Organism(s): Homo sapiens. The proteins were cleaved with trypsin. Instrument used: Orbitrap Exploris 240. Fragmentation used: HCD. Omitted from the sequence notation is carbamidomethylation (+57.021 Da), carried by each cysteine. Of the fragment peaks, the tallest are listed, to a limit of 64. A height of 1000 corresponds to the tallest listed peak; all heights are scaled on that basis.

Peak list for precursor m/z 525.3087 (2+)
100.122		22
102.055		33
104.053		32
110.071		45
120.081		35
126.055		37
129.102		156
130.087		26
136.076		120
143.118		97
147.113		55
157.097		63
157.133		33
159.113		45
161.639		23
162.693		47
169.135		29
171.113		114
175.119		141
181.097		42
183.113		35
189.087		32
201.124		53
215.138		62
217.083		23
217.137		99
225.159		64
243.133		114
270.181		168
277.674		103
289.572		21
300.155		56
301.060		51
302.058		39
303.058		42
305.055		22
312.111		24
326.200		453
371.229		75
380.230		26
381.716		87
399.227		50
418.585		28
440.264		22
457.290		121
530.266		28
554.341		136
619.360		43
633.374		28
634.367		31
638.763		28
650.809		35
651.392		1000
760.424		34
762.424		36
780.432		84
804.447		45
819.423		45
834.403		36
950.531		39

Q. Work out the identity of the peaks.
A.
- y1 +R, 175.119
- y4 +PGK, 457.290
- y5 +P, 554.341
- y5++, 277.674
- y6 +P, 651.392
- y6++, 326.200
- y7 +E, 780.432
- y9 +GL, 950.531
- b2 +VG, 157.097
- b3 +L, 270.181
- b4 +E, 399.227
- y4-NH3, 440.264
- y6-NH3, 634.367
- y7-H2O, 762.424
- y7-H2O++, 381.716
- a2, 129.102
- a4, 371.229
- internal GL-CO, 143.118
- internal GL, 171.113
- internal LE-CO, 215.138
- internal LE, 243.133
- internal GLE, 300.155
- internal PPGK, 380.230
- imm. E, 102.055

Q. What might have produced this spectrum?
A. VGLEPPPGKR
Posterior probability: 99%
Not ruled out: none in contention